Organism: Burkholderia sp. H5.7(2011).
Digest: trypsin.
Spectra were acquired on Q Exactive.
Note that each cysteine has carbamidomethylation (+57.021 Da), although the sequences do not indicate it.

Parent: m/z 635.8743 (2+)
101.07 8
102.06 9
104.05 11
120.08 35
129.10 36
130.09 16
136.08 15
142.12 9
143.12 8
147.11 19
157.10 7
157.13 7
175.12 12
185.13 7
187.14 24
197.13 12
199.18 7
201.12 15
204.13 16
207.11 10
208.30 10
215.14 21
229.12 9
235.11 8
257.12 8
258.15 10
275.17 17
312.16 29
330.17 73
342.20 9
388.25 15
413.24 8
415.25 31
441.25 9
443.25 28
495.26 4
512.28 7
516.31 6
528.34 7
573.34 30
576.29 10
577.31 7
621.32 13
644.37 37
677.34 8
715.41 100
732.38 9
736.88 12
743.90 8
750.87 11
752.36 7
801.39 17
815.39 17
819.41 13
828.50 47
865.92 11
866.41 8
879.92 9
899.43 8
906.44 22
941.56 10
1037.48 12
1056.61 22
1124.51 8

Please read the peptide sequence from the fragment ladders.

With m/z 635.8743 and charge 2+, the precursor has a neutral mass of 1269.734 Da.

Reading from the C-terminal end, the y series starts at water plus a proton (19.018):
y1 147.11: +128.09 = K
y2 204.13: +57.02 = G
y3 275.17: +71.04 = A
y4 388.25: +113.08 = L/I
y5 516.31: +128.06 = Q
y6 573.34: +57.03 = G
y7 644.37: +71.03 = A
y8 715.41: +71.04 = A
y9 828.50: +113.09 = L/I
y11 1056.61: +228.11 = maybe D + L/I, or E + V, or M + P; order not shown
MH+ - last y ion: 214.13 = maybe L/I + T; order not shown

Reading the b ions from the N-terminus, with a proton (1.007) as the start:
b2 215.14: +214.13 = maybe L/I + T; order not shown
b3 330.17: +115.03 = D
b4 443.25: +113.08 = L/I

Result: [214.13]DLLAAGQLAGK, incomplete where a mass is shown. L is written for L/I.

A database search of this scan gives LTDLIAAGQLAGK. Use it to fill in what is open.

- LT: calculated 214.132, observed 214.13
Calculated mass 1269.729 Da; observed 1269.734 Da.

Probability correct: 0.99
Ion assignments:
101.07: immonium Q
129.10: y(1)-18
130.09: y(1)-17
147.11: y(1)
157.13: int. IA-28
185.13: int. IA
187.14: a(2)
197.13: b(2)-18
201.12: int. DL-28
204.13: y(2)
215.14: b(2)
229.12: int. DL
257.12: int. AGQ
258.15: y(3)-17
275.17: y(3)
312.16: b(3)-18
330.17: b(3)
342.20: int. DLI
388.25: y(4)
415.25: a(4)
443.25: b(4)
516.31: y(5)
573.34: y(6)
644.37: y(7)
715.41: y(8)
828.50: y(9)
1056.61: y(11)